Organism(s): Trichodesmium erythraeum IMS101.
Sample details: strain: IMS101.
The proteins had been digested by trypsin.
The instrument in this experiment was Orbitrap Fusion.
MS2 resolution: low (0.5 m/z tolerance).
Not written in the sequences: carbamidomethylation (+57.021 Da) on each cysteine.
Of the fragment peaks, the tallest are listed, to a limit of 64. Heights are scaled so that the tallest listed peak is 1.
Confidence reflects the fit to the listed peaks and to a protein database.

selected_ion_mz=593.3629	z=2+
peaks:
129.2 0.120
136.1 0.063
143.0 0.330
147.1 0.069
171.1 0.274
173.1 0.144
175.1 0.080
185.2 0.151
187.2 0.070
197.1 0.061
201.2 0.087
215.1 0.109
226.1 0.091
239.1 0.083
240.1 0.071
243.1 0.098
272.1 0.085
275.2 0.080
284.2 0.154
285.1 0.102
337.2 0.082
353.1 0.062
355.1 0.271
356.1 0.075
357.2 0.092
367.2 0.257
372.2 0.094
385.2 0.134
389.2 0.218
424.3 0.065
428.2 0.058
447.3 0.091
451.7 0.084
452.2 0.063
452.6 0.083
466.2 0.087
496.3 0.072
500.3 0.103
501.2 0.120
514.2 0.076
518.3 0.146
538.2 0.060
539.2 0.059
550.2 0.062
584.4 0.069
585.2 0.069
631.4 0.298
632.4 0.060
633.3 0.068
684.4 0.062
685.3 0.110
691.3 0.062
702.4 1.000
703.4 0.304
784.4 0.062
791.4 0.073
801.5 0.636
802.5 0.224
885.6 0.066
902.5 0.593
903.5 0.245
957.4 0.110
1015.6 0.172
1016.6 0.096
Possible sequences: {"GLLTVALENKK": "near certain"}
Molecular formula: C53H96N14O16
Calculated mass: 1184.7129 Da
Error: -1.4 ppm
Matched intensity: 68%
Bonds covered: 9 of 10
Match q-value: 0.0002
Source protein: Aconitate hydratase B (Tery_0664, Q118H1)
Residues: 551-561
Organism: Trichodesmium erythraeum
Ions assigned: 147.1 [y1] | 275.2 [y2] | 389.2 [y3] | 518.3 [y4] | 631.4 [y5] | 702.4 [y6] | 801.5 [y7] | 902.5 [y8] | 451.7 [y8^2+] | 1015.6 [y9] | 171.1 [b2] | 284.2 [b3] | 385.2 [b4] | 372.2 [y3-NH3] | 500.3 [y4-H2O] | 501.2 [y4-NH3] | 684.4 [y6-H2O] | 685.3 [y6-NH3] | 784.4 [y7-NH3] | 885.6 [y8-NH3] | 367.2 [b4-H2O] | 466.2 [b5-H2O] | 143.0 [a2] | 357.2 [a4] | 584.4 [precursor-H2O^2+] | 632.4 [y5 iso1] | 703.4 [y6 iso1] | 802.5 [y7 iso1] | 903.5 [y8 iso1] | 1016.6 [y9 iso1]